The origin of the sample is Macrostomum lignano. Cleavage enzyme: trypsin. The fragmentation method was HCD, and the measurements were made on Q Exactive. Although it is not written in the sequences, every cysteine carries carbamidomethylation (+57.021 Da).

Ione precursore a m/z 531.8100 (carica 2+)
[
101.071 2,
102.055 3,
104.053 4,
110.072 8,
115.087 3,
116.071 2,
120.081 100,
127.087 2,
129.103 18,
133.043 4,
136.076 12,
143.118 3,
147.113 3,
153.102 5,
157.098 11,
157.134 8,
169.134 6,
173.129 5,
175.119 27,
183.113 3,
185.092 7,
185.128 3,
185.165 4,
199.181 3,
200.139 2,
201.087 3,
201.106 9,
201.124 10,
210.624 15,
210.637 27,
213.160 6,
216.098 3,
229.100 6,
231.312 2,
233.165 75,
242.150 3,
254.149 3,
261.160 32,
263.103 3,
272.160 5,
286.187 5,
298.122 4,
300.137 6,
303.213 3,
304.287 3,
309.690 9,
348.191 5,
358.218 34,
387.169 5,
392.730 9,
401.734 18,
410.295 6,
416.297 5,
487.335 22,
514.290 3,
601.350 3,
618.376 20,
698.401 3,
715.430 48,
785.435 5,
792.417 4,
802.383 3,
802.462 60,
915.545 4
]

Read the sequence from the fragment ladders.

A precursor at m/z 531.8100 with charge 2+ means a neutral mass of 1061.605 Da.

With water plus a proton (19.018) as the starting point, the y ladder from the C-terminus reads:
y1 175.119: +156.101 = R
y2 303.213: +128.094 = K
y3 416.297: +113.084 = L/I
y4 487.335: +71.038 = A
y5 618.376: +131.041 = M
y6 715.430: +97.054 = P
y7 802.462: +87.032 = S
y8 915.545: +113.083 = L/I
The last y ion falls 147.07 short of MH+, which corresponds to F

b series, N-terminal end first, starting from the mass of a proton (1.007):
b2 261.160: +260.153 = perhaps F + L/I (order unknown)
b3 348.191: +87.031 = S

The spectrum is assigned to FLSPMAIKR, calculated mass 1061.606 Da. Note that the steps do not separate L from I.

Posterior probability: 99%
Matched peaks: 175.119 (y1), 303.213 (y2), 416.297 (y3), 487.335 (y4), 618.376 (y5), 309.690 (y5 2+), 715.430 (y6), 358.218 (y6 2+), 802.462 (y7), 401.734 (y7 2+), 915.545 (y8), 261.160 (b2), 348.191 (b3), 286.187 (y2-NH3), 601.350 (y5-NH3), 698.401 (y6-NH3), 785.435 (y7-NH3), 392.730 (y7-H2O 2+), 233.165 (a2), 157.098 (int SP-CO), 157.134 (int AI-CO), 173.129 (int LS-CO), 183.113 (int LS-H2O), 185.092 (int SP), 185.128 (int AI), 201.106 (int PM-CO), 201.124 (int LS), 229.100 (int PM), 300.137 (int PMA), 387.169 (int SPMA), 104.053 (imm(M)), 120.081 (imm(F))